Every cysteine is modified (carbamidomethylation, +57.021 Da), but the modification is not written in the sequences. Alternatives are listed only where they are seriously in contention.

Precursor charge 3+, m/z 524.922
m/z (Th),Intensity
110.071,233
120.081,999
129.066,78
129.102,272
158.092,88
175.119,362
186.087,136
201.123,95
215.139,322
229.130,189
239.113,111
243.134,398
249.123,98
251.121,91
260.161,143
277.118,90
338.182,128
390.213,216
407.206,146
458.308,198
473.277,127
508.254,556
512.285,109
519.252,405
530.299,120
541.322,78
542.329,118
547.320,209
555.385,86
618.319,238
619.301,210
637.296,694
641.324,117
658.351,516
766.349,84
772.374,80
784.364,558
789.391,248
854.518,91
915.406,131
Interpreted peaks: imm. F 120.081 | y(1)-NH3 158.092 | y(1) 175.119 | internal GQ 186.087 | internal SI 201.123 | internal FE-CO 249.123 | internal FE 277.118 | y(3) 407.206 | y(4) 508.254 | b(6)-H2O 512.285 | y(5) 637.296 | b(7)-NH3 641.324 | b(7) 658.351 | y(6)-H2O 766.349 | y(6) 784.364 | b(8) 789.391 | y(7) 915.406
Putative IDs:
  KGSSIGQMFETTMR (almost certain, 99%)
Mods: none; Formula: C65H109N19O22S2; Matched intensity: 55%; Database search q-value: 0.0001; Measured neutral mass: 1571.744 Da; Order not fixed by the main ion series: K1-Q7, T12-M13

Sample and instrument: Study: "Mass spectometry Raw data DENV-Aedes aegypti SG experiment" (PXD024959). Species in the dataset: Aedes aegypti and Dengue virus. Proteins were digested with trypsin.